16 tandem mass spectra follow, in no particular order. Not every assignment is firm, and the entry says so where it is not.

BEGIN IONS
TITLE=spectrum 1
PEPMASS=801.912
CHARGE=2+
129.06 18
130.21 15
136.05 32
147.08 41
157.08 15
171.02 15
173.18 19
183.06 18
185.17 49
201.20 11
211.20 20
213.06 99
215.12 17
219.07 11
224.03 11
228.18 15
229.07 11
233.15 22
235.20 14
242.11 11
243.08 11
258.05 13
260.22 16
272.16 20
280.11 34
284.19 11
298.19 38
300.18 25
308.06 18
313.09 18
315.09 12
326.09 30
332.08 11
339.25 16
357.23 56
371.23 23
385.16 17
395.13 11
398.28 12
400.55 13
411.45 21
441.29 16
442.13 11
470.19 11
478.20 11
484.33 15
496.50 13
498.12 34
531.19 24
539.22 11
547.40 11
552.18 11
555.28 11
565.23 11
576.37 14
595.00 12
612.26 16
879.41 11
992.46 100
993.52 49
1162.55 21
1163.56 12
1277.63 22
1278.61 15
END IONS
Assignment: no peptide assigned

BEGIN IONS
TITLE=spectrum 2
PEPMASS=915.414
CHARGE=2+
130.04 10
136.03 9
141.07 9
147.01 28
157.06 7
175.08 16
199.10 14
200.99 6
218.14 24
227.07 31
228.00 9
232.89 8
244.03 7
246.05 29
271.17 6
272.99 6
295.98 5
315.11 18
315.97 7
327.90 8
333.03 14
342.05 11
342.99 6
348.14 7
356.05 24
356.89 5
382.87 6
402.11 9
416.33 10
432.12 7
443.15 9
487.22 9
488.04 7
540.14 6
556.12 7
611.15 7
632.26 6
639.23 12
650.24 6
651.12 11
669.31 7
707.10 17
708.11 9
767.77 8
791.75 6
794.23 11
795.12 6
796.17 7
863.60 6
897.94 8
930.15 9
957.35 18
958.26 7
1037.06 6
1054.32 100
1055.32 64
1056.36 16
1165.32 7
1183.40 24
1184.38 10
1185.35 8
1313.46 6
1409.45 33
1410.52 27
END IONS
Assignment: no reliable match

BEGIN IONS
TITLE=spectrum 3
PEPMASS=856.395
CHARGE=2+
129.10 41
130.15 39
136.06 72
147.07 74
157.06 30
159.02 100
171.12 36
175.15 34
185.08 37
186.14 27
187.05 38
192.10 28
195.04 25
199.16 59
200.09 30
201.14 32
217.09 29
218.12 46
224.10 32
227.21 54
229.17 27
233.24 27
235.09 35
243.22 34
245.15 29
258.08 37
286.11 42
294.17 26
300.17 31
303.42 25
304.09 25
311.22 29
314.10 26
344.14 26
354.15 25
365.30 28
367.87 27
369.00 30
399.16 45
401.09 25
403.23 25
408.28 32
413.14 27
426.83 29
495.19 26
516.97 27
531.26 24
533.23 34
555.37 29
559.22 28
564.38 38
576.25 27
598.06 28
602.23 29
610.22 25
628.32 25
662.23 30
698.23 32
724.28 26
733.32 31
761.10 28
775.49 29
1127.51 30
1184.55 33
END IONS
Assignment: unidentified

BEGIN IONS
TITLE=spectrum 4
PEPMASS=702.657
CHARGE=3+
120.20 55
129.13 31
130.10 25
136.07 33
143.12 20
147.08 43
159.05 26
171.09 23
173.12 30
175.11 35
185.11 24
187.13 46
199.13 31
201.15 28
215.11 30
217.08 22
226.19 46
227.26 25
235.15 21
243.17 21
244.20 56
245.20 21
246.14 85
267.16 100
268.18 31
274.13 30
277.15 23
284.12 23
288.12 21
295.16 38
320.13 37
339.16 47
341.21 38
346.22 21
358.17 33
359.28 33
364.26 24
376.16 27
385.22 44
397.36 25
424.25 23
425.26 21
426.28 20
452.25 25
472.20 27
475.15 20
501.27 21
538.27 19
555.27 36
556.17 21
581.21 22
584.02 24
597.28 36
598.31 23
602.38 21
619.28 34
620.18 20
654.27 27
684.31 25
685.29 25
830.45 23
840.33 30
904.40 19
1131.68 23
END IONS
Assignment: unassigned

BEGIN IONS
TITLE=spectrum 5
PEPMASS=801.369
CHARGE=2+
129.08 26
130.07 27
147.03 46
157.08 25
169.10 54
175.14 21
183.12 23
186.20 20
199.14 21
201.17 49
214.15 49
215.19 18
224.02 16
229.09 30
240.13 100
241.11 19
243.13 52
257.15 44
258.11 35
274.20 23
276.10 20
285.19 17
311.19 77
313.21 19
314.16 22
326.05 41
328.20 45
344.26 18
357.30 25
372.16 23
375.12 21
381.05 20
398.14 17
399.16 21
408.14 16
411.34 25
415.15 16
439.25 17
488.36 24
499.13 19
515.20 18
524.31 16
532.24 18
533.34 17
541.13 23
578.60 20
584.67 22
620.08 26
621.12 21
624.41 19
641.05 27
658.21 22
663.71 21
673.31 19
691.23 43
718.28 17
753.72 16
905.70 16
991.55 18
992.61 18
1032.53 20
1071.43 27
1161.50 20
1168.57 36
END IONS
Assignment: ERFPKAT[Phospho]AQMEGR isolated at M+1 - 95%
Assigned peaks: y1-18 at 157.08, y1 at 175.14, y2-18 at 214.15, b3-18 at 415.15, y10^2 at 584.67, y5 at 620.08, b5 or y11^2 at 658.21, y6-18 at 673.31, y6 at 691.23, y9 at 1071.43, y10 at 1168.57

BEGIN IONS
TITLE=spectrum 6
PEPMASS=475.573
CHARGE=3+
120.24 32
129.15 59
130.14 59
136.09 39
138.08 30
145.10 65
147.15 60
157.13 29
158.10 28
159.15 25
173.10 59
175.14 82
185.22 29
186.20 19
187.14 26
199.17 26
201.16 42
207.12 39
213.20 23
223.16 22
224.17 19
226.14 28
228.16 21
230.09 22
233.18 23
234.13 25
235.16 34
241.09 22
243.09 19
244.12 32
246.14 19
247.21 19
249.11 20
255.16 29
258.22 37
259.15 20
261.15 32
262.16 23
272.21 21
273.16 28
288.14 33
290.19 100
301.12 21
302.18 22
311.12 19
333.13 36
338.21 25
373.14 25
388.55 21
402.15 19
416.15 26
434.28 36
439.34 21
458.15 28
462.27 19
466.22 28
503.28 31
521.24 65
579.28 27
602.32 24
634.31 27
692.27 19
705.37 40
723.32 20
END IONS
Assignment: no confident match

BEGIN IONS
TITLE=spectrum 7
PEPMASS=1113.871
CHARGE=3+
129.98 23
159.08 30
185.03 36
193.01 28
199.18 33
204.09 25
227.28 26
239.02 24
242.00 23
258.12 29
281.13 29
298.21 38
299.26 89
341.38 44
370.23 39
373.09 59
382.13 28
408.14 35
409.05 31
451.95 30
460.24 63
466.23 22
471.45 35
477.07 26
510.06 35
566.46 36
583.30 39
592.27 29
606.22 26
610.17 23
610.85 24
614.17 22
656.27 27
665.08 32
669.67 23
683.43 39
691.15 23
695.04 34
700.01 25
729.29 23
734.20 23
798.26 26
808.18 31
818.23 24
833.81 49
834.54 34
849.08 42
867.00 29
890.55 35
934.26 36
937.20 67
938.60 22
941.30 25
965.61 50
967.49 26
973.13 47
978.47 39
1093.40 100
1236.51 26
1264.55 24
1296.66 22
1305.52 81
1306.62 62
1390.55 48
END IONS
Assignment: none found

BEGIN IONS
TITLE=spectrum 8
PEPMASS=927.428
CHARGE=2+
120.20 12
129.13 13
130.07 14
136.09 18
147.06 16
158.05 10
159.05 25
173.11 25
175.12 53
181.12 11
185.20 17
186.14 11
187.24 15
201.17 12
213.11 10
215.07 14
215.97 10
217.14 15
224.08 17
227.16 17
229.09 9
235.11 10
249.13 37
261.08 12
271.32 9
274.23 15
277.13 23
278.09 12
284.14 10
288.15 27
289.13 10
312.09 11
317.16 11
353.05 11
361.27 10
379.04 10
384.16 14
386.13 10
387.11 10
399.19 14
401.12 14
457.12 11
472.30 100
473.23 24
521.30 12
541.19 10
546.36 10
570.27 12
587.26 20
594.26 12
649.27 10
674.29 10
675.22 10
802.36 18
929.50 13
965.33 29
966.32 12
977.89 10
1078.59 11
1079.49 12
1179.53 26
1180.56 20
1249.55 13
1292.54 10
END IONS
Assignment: ANGDNDSKS[Phospho]LPQAAKEK isolated at M+1 - 65%; AN[Deamidated]GDNDSKS[Phospho]LPQAAKEK - 20%; ANGDN[Deamidated]DSKS[Phospho]LPQAAKEK - 10%
Assigned peaks under the best match: y1-18 at 129.13, y1 at 147.06, a2 at 158.05, a3 at 215.07, b5 at 472.30, b5 iso1 at 473.23, y5 at 546.36, b6-17 at 570.27, b6 at 587.26, b7 or y6 at 674.29, b8 at 802.36, b11 or y10 at 1179.53

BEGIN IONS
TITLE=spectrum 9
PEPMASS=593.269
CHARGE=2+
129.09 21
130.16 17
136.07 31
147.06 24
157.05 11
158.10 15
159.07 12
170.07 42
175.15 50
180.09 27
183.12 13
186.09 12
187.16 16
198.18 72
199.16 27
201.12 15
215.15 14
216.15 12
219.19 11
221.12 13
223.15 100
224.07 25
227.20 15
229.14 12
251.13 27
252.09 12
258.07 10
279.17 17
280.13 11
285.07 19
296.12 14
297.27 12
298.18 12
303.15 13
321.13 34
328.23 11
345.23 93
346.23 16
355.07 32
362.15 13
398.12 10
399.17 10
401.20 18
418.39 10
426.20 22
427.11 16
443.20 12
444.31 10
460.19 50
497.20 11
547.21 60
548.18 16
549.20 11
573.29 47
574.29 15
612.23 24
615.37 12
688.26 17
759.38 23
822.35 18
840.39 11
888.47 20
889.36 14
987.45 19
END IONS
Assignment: unidentified

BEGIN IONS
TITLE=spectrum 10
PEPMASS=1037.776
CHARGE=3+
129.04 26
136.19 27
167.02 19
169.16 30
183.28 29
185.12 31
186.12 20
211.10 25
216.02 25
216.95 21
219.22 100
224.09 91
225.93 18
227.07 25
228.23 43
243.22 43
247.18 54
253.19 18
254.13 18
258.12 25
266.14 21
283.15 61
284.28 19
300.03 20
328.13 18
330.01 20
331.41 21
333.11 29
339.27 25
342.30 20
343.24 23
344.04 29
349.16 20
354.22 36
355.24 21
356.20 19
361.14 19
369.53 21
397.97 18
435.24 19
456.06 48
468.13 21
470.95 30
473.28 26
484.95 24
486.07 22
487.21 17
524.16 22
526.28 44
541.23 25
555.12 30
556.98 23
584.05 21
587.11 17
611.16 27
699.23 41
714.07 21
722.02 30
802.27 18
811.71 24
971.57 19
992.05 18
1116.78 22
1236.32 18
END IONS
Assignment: unknown

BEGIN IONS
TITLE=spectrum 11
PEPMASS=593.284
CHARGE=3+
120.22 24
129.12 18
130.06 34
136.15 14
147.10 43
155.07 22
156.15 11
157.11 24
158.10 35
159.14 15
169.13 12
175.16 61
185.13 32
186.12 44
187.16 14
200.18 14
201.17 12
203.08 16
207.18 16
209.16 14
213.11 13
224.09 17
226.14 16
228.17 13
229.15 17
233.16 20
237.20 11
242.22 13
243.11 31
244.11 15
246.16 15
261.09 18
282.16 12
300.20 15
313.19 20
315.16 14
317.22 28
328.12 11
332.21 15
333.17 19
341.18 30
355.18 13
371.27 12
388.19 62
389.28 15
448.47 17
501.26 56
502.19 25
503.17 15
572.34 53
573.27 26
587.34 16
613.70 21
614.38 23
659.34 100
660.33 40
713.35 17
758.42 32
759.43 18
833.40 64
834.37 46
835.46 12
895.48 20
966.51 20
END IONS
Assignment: unknown

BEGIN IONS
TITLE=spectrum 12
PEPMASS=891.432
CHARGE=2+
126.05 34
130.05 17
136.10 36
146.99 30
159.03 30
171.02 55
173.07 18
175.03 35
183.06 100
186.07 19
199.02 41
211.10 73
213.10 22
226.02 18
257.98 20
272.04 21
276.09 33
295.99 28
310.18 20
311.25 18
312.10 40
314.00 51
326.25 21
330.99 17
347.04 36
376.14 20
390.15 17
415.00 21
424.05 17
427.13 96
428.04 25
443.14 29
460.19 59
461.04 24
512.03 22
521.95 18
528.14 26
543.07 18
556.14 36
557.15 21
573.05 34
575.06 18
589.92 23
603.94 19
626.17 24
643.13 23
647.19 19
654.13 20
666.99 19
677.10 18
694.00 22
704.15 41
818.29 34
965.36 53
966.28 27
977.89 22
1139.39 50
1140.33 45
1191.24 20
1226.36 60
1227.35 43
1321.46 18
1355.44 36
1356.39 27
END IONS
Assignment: [Acetyl]-RYKTFM[Oxidation]IDEILS[Phospho]K - 35%; [Acetyl]-RY[Phospho]KTFM[Oxidation]IDEILSK - 20%; [Acetyl]-RYKT[Phospho]FM[Oxidation]IDEILSK - 20%; something else - 25%
Assigned peaks under the best match: y1-17 at 130.05, imm(Y) at 136.10, y1 at 146.99, a1 at 171.02, b1 at 199.02, y2-18 at 295.99, y2 at 314.00, y3 at 427.13, y3 iso1 at 428.04, b6^2 at 443.14, y10^2 at 647.19, b12^2 at 818.29, b10 at 1355.44, b10 iso1 at 1356.39

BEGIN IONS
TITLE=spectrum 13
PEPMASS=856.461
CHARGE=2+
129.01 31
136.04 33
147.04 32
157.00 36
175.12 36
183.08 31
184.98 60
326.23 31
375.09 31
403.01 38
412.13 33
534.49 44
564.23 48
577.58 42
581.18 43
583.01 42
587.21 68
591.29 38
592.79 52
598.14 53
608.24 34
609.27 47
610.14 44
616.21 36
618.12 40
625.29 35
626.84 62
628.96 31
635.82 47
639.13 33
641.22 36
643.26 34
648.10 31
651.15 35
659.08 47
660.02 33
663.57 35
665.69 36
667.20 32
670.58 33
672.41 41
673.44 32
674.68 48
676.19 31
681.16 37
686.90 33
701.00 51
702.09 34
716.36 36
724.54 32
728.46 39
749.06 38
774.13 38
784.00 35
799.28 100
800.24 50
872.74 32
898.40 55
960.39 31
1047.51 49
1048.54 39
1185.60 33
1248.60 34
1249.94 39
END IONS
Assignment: not identified

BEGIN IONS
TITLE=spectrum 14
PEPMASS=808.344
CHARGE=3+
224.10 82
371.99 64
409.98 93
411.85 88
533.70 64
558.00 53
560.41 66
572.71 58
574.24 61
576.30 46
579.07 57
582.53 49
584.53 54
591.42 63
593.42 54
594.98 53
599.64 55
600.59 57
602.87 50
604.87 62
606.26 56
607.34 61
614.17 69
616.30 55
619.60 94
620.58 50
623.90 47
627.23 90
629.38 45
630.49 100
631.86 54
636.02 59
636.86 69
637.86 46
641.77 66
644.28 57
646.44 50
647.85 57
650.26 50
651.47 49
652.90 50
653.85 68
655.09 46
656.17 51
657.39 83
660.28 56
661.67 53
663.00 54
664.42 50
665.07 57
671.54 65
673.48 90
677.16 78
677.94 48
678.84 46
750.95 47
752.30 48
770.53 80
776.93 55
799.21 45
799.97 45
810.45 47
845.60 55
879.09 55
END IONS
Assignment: none found

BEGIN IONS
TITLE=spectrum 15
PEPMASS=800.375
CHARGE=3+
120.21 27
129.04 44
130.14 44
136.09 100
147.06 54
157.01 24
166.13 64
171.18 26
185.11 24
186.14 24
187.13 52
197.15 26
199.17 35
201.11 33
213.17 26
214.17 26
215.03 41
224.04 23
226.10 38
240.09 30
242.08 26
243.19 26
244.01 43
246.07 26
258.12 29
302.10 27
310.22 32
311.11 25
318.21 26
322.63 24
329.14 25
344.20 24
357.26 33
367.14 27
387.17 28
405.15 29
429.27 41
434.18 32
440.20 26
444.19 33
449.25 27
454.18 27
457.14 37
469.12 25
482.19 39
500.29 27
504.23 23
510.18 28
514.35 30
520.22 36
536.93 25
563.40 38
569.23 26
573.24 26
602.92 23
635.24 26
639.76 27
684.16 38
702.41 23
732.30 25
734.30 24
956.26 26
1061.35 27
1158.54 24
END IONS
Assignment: DVGDVVFFGSIHASFSEIT[Phospho]YK isolated at M+1 - 65%; DVGDVVFFGSIHASFS[Phospho]EITYK isolated at M+1 - 20%; DVGDVVFFGSIHAS[Phospho]FSEITYK isolated at M+1 - 10%
Assigned peaks under the best match: imm(F) at 120.21, y1-18 at 129.04, imm(Y) at 136.09, y1 at 147.06, a2 at 187.13, b2-18 or y3-98^2 at 197.15, b2 at 215.03, a3 at 244.01, y3^2 at 246.07, y2 at 310.22, y5-98^2 at 318.21, b4 at 387.17, y9-98^2 at 514.35, y9^2 at 563.40, b11^2 at 569.23, y5-98 at 635.24, b7 at 732.30

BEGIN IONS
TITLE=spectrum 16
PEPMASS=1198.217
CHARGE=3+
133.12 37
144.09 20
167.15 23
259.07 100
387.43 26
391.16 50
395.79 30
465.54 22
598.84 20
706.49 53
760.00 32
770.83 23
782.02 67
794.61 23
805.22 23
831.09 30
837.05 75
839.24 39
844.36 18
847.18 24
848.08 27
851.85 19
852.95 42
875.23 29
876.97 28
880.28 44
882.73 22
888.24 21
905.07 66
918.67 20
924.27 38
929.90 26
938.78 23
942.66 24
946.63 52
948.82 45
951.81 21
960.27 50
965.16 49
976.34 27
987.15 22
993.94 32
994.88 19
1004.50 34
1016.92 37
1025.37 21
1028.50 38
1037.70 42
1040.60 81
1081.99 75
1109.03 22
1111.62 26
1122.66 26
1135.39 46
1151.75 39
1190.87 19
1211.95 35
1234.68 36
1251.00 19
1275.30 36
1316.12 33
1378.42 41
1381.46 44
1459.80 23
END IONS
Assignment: not identified

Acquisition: The specimen is from Mus musculus. The instrument used was Orbitrap Fusion Lumos. Fragment tolerance: 0.5 m/z.